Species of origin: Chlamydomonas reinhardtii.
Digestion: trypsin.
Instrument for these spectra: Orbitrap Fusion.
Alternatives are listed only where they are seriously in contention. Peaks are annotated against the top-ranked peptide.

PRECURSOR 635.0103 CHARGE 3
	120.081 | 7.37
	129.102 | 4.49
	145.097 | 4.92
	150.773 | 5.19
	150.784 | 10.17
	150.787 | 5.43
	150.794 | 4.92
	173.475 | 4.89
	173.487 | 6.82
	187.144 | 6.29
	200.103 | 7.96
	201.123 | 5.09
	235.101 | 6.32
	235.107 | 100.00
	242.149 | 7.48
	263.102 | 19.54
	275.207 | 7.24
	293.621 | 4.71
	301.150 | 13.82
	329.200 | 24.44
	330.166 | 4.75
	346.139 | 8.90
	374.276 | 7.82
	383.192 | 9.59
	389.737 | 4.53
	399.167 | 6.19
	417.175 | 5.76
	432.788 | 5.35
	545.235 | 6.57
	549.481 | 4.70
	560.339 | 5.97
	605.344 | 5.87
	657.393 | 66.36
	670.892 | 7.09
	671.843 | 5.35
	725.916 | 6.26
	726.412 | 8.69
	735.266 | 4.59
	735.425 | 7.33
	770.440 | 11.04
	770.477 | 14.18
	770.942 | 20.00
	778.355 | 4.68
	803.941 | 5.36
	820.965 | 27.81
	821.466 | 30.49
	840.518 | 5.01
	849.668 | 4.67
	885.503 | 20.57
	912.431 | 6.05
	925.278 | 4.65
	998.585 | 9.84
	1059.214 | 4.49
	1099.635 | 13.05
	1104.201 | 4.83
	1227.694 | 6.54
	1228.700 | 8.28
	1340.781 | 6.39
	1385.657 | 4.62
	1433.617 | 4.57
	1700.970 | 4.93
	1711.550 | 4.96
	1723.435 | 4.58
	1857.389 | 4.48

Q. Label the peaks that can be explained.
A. 235.11 [a2], 657.39 [y6], 821.47 [y15++ 13C], 820.97 [y15++], 329.20 [y6++], 885.50 [y8], 770.94 [y14++ 13C], 263.10 [b2], 770.48 [y7], 301.15 [int. TAQ], 1099.64 [y10], 770.44 [y14++], 998.59 [y9], 383.19 [int. DIPG], 346.14 [b3-H2O], 726.41 [y13-NH3++], 1228.70 [y11 13C], 200.10 [int. AQ], 374.28 [y3], 242.15 [int. QI], 120.08 [imm F], 275.21 [y2], 670.89 [y12++], 545.24 [b5-H2O], 1227.69 [y11], 1340.78 [y12], 725.92 [y13-H2O++], 560.34 [y5], 605.34 [y11-H2O++], 417.18 [b4-H2O], 330.17 [int. TLD], 129.10 [y1-H2O]

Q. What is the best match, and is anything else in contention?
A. DFTAQIQTLDIPGEVKK
Est. probability: 99%
Alternatives: none in contention